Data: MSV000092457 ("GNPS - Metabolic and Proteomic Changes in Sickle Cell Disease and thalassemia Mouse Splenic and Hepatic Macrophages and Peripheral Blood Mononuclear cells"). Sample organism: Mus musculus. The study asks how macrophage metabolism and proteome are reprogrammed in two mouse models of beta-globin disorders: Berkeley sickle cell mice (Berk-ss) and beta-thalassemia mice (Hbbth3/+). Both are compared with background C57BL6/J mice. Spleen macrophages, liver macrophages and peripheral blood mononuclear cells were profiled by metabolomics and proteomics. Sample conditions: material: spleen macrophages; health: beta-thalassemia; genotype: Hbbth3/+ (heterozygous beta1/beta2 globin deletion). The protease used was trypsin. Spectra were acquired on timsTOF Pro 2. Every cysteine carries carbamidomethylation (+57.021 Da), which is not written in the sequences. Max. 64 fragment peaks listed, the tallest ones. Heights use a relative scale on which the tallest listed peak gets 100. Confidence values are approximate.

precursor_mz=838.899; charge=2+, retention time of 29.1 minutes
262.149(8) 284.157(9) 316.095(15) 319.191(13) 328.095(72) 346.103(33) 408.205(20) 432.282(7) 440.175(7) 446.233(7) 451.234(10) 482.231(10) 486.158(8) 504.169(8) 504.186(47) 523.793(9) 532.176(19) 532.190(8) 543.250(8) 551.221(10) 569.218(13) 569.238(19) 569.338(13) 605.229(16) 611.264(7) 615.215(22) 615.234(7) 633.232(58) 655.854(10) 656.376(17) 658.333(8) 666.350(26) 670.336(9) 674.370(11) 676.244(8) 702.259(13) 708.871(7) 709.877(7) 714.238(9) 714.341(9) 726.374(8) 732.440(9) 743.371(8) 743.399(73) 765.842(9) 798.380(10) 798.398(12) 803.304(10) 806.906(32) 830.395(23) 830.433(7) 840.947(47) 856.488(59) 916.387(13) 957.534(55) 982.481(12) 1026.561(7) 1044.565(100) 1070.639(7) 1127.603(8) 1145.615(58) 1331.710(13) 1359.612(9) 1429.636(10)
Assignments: 319.191 = y3 | 328.095 = b3-H2O | 346.103 = b3 | 432.282 = y4 | 504.186 = a4 | 532.190 = b4 | 569.238 = b5-CH4SO | 569.338 = y5 | 615.215 = b5-H2O | 633.232 = b5 | 656.376 = y6 | 666.350 = y12++ | 702.259 = b6-H2O | 726.374 = y7-NH3 | 743.399 = y7 | 765.842 = b14++ | 803.304 = b7-H2O | 830.395 = parent-NH3++ | 856.488 = y8 | 916.387 = b8-H2O | 957.534 = y9 | 1026.561 = y10-H2O | 1044.565 = y10 | 1127.603 = y11-H2O | 1145.615 = y11 | 1331.710 = y12 | 1429.636 = b13
Ranking:
#1 [Gln->pyro-Glu]-QSM[Oxidation]WTSTISSHLATK (0.99)
Modifications: cyclisation to pyroglutamate on the N-terminus and oxidation on M3 | Calculated monoisotopic mass: 1675.7876 Da | Share of listed intensity explained: 65% | Bond coverage: 12 of 14 | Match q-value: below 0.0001 | Taxon: Mus musculus | Order taken from the database: Q1-M3